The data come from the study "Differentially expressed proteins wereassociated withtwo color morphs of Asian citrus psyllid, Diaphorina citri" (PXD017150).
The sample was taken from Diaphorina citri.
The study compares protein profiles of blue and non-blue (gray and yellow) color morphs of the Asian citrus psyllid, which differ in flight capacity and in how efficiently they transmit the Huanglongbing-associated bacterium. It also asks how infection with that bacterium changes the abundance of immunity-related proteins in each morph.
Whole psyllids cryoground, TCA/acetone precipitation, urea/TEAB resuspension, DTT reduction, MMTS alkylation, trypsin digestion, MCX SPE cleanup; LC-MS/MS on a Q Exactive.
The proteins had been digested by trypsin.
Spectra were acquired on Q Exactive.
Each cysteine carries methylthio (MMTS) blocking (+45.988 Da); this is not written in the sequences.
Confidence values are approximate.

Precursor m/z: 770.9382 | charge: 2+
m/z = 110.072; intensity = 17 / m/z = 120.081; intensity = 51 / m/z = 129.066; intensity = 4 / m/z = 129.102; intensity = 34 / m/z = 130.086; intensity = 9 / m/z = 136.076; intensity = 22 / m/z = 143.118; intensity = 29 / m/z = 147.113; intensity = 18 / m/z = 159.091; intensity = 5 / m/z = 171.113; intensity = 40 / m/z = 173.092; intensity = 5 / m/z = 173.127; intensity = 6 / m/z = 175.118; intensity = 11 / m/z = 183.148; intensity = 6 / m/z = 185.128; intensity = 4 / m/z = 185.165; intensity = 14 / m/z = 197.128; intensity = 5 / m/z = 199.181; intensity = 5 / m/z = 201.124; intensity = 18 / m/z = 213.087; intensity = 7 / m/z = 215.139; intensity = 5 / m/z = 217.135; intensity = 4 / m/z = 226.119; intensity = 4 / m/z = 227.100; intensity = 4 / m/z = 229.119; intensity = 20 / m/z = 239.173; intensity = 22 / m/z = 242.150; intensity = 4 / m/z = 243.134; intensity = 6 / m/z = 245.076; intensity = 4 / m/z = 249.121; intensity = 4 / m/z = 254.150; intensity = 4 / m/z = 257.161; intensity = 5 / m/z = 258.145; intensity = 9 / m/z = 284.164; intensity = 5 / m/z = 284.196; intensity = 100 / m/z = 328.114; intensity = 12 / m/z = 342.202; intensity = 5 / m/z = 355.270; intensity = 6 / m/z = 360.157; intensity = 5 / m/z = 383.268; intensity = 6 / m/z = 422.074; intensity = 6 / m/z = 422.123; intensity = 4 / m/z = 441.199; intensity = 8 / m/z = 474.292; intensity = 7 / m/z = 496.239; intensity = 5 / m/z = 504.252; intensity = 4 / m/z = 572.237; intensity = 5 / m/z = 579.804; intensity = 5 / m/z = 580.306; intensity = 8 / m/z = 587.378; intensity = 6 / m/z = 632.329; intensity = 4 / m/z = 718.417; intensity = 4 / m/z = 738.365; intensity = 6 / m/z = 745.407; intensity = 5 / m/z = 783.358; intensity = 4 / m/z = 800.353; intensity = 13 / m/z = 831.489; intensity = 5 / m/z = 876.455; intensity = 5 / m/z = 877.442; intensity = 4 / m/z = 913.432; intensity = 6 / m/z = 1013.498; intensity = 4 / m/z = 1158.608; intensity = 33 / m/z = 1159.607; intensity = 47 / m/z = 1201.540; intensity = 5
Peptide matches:
* GLLVPDDLMIDLVK, 0.99
Formula: C70H121N15O21S
Theoretical neutral mass: 1539.8582 Da
Intensity explained: 51%
Cleavages seen: 7 of 13
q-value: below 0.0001
Precursor neutral mass: 1539.862 Da
Residues whose order the peaks leave open: G1-L2, P5-L8, D11-V13
Fragment ions: {"129.102": "y1-H2O", "130.086": "y1-NH3", "143.118": "a2", "147.113": "y1", "171.113": "b2", "284.196": "b3", "328.114": "int(PDD)", "342.202": "int(IDL)", "355.270": "a4", "360.157": "int(DLM)", "383.268": "b4", "441.199": "int(PDDL)", "474.292": "y4", "572.237": "int(PDDLM)", "579.804": "y10++", "587.378": "y5", "718.417": "y6", "1158.608": "y10", "1159.607": "y10 isotope"}